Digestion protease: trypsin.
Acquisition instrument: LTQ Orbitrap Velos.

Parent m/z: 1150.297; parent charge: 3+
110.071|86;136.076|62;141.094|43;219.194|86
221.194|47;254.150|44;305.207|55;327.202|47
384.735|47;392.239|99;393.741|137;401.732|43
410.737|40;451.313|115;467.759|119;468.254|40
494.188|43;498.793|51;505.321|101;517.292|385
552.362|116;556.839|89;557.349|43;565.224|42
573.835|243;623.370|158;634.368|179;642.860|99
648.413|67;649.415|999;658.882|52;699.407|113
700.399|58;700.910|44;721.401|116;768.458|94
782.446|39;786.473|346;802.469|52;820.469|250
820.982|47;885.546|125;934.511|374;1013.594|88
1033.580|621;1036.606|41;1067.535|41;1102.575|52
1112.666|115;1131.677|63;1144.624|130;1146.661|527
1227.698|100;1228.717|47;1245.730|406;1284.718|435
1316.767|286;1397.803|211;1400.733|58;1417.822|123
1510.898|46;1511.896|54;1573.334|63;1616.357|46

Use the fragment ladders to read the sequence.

The 3+ precursor at m/z 1150.297 corresponds to a neutral mass of 3447.869 Da.

The y series goes from the C-terminus, and its starting value is water plus a proton (19.018):
y1 451.313: +432.295 = K(+304.21)
y2 552.362: +101.049 = T
y3 649.415: +97.053 = P
y4 786.473: +137.058 = H
y5 885.546: +99.073 = V
y6 1013.594: +128.048 = Q
y7 1112.666: +99.072 = V
y8 1227.698: +115.032 = D
y9 1284.718: +57.020 = G
y10 1397.803: +113.085 = L/I
y11 1510.898: +113.095 = L/I
Interval from the last y ion to the full peptide (MH+): 1937.98 = an open gap

Take a proton (1.007) as the start and read the b series from the N-terminus:
b1 392.239: +391.232 = S with the terminal +304.21
b2 505.321: +113.082 = L/I
b3 634.368: +129.047 = E
b4 721.401: +87.033 = S
b5 820.469: +99.068 = V
b6 934.511: +114.042 = N
b7 1033.580: +99.069 = V
b8 1146.661: +113.081 = L/I
b9 1245.730: +99.069 = V
b10 1316.767: +71.037 = A
b11 1417.822: +101.055 = T

Given the precursor mass, the b ion at 1417.822 and the y ion at 1510.898 break bonds that are 521.16 apart: an open gap

Combined: [+304.2054]-SLESVNVLVAT{521.16}LLGDVQVHPTK[+304.2054]. These steps give only the mass of each gap. L = Leu or Ile.

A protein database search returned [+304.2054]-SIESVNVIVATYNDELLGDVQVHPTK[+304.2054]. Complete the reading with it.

YNDE accounts for the 521.16 gap (calc. 521.176).
The peptide's calculated mass is 3447.871 Da.

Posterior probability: 99%
Matched peaks: 110.071 (imm H); 136.076 (imm Y); 327.202 (internal-NVI); 384.735 (y4-H2O²⁺); 392.239 (b1); 393.741 (y4²⁺); 451.313 (y1); 494.188 (internal-TYND); 498.793 (y6-NH3²⁺); 505.321 (b2); 552.362 (y2); 556.839 (y7²⁺); 634.368 (b3); 642.860 (y9²⁺); 649.415 (y3); 699.407 (y10²⁺); 721.401 (b4); 768.458 (y4-H2O); 786.473 (y4); 820.469 (b5); 885.546 (y5); 934.511 (b6); 1013.594 (y6); 1033.580 (b7); 1102.575 (y17²⁺); 1112.666 (y7); 1144.624 (parent-NH3³⁺); 1146.661 (b8); 1227.698 (y8); 1228.717 (b9-NH3); 1245.730 (b9); 1284.718 (y9); 1316.767 (b10); 1397.803 (y10); 1400.733 (b23²⁺); 1417.822 (b11); 1510.898 (y11); 1511.896 (y11 M+1)